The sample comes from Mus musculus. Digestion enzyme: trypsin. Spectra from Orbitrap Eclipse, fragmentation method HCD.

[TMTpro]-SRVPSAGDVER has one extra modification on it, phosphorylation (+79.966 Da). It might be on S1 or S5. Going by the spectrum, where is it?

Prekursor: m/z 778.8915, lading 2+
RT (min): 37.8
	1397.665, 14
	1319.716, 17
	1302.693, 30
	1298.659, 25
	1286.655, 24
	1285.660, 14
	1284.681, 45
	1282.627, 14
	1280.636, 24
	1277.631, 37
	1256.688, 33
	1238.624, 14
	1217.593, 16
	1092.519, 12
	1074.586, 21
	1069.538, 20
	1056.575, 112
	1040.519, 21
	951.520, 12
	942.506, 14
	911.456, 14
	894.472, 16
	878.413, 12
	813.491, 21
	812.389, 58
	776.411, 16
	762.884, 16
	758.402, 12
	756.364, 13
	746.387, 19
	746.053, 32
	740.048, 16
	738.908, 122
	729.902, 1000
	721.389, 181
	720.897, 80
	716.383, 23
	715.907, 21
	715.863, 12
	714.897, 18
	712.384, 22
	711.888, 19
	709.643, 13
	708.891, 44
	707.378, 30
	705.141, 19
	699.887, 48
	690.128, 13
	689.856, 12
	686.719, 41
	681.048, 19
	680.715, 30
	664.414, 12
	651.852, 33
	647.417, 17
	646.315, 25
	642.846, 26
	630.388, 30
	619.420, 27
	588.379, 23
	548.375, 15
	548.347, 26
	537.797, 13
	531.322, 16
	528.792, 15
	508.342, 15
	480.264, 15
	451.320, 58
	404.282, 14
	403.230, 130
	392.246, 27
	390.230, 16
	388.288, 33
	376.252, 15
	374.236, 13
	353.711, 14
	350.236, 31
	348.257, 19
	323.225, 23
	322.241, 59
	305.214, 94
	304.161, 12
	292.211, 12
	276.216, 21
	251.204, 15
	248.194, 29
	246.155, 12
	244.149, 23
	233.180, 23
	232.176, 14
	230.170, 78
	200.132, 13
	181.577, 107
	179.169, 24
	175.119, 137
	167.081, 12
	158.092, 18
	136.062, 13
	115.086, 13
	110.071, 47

S5 is the site: [TMTpro]-SRVPS[Phospho]AGDVER. With the modification on S5 there is a fit to b(1) at 392.246, b(2) at 548.347 and b(3) at 647.417; with it on S1 there is not.

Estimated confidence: secure, 99%
What each peak is:
precursor-98(2+): 729.90
y(1): 175.12
y(3): 403.23
b(8)-98: 1056.58
cleaved tag: 305.21
y(8)-98: 812.39
b(10)-98: 1284.68
b(3)-17: 630.39
b(1): 392.25
a(3): 619.42
b(2): 548.35
b(10)-98(2+): 642.85
y(6): 646.32
b(5)-98: 813.49
y(1)-17: 158.09
b(3): 647.42
b(2)-17: 531.32
b(8)-98(2+): 528.79
y(2): 304.16